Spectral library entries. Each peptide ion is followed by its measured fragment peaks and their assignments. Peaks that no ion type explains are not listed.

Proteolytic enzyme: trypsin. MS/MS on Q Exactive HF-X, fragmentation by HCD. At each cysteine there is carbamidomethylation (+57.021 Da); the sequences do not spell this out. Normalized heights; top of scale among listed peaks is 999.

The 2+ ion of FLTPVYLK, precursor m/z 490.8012
120.083 999 imm F
129.104 123 y1-18
130.088 82 y1-17
136.078 134 imm Y
147.115 155 y1
169.136 47 internal-PV-28
171.116 30 internal-TP-28
197.131 92 internal-PV
199.111 29 internal-TP
215.142 48 internal-LT
233.168 764 a2
249.164 36 internal-YL-28
260.200 80 y2
261.163 321 b2
277.159 25 internal-YL
298.180 77 internal-TPV
310.198 86 y5^2
351.718 43 y6-18^2
360.197 154 internal-PVY
360.723 26 y6^2
362.212 48 b3
408.262 39 y7-18^2
423.266 202 y3
461.244 90 internal-TPVY
473.283 78 internal-PVYL
481.794 32 precursor-18^2
522.336 69 y4
619.390 348 y5
702.426 32 y6-18
720.439 423 y6
833.526 68 y7
Certainty: firm, 99%